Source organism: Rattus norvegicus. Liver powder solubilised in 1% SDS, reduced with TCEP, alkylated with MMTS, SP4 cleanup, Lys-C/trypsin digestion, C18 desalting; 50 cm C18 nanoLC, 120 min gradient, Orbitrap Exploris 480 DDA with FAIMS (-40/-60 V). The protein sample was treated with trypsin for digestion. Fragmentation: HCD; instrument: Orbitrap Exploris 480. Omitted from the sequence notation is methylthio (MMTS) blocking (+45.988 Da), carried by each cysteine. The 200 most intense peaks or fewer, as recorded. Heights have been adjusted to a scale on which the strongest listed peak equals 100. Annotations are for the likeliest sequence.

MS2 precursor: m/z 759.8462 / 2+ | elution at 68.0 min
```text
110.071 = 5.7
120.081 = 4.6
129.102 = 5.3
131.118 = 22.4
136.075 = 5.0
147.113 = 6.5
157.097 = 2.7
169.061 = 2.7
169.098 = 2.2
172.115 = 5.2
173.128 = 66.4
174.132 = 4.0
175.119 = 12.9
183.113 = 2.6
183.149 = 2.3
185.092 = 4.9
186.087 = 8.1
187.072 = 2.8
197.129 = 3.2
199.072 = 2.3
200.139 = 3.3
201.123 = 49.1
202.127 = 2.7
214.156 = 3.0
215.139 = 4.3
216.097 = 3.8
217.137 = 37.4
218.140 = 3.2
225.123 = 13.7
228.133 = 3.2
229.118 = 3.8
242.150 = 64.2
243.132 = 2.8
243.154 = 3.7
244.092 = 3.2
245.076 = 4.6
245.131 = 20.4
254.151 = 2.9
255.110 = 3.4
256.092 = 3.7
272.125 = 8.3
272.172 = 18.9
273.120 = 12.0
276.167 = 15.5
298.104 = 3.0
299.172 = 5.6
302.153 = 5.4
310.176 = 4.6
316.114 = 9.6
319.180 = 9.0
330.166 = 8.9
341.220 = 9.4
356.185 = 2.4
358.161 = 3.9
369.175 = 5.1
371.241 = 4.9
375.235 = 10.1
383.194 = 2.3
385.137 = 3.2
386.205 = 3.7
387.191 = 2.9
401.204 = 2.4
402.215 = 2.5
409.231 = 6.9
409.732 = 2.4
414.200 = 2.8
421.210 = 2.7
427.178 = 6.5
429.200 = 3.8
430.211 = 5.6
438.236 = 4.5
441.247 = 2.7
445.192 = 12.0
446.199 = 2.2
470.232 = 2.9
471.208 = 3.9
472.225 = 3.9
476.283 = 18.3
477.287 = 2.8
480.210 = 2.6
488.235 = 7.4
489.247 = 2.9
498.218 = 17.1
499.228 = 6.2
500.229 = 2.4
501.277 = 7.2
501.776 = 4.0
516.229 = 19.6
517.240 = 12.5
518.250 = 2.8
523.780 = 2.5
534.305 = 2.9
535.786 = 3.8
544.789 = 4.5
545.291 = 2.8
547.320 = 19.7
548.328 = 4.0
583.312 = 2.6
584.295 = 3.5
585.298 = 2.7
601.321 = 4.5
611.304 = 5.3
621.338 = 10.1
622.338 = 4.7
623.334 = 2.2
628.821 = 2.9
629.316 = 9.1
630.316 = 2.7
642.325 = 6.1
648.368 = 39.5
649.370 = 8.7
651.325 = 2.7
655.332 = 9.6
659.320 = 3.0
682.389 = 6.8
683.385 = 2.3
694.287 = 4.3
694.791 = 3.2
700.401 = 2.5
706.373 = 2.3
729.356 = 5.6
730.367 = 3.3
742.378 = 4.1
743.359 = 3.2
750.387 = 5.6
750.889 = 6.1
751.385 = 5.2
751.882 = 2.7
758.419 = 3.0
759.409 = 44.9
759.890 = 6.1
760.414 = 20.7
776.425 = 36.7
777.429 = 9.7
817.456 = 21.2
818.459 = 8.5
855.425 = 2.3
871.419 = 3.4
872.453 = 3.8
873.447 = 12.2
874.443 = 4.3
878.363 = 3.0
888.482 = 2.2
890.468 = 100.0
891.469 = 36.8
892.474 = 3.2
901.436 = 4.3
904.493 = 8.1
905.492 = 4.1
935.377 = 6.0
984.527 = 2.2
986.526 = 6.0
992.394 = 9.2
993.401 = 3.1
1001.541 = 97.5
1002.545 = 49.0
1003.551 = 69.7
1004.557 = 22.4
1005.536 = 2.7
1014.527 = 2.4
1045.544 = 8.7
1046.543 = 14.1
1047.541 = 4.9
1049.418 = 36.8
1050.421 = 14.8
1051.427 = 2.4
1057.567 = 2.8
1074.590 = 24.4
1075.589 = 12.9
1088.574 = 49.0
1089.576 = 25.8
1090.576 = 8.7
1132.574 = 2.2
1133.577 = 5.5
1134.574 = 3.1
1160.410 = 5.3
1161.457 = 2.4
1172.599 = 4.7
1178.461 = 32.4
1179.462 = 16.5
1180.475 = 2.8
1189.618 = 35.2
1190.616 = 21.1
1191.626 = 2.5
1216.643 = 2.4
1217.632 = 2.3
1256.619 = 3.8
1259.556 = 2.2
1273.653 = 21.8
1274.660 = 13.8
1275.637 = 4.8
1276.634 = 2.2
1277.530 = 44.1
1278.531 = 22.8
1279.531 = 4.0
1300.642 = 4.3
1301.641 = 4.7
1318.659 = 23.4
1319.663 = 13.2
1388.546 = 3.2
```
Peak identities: 147.113 is y1 +K; 310.176 is y2 +Y; 438.236 is y3 +Q; 642.325 is y5 +GF; 729.356 is y6 +S; 935.377 is y8 +GC; 992.394 is y9 +G; 1049.418 is y10 +G; 1178.461 is y11 +E; 1277.530 is y12 +V; 242.150 is b2 +LQ; 341.220 is b3 +V; 129.102 is y1-H2O; 421.210 is y3-NH3; 694.287 is y13-H2O^2; 225.123 is b2-NH3; 214.156 is a2; 120.081 is imm. F; 136.075 is imm. Y; 243.154 is b2+i; 694.791 is y13-H2O^2+i; 993.401 is y9+i; 1050.421 is y10+i; 1051.427 is y10+2i; 1179.462 is y11+i; 1180.475 is y11+2i; 1278.531 is y12+i; 1279.531 is y12+2i
Match: LQVEGGGCSGFQYK (0.99)
Precursor error: +8.9 ppm; Explained intensity: 17%; Protein match: Iron-sulfur cluster assembly 2 homolog, mitochondrial (Isca2, A0A8I5ZSL2); Measured neutral mass: 1517.678 Da; Order not shown by the fragments: L1-Q2, G7-C8, G10-F11
Probable co-eluting peptide: SLEDALNQTATVTR, 2+, precursor 759.89. Ions: 175.119 is y1; 201.123 is b2; 276.167 is y2; 330.166 is b3; 375.235 is y3; 445.192 is b4; 476.283 is y4; 516.229 is b5; 547.320 is y5; 629.316 is b6; 648.368 is y6; 743.359 is b7; 776.425 is y7; 871.419 is b8; 890.468 is y8; 1003.551 is y9; 1074.590 is y10; 1189.618 is y11; 1318.659 is y12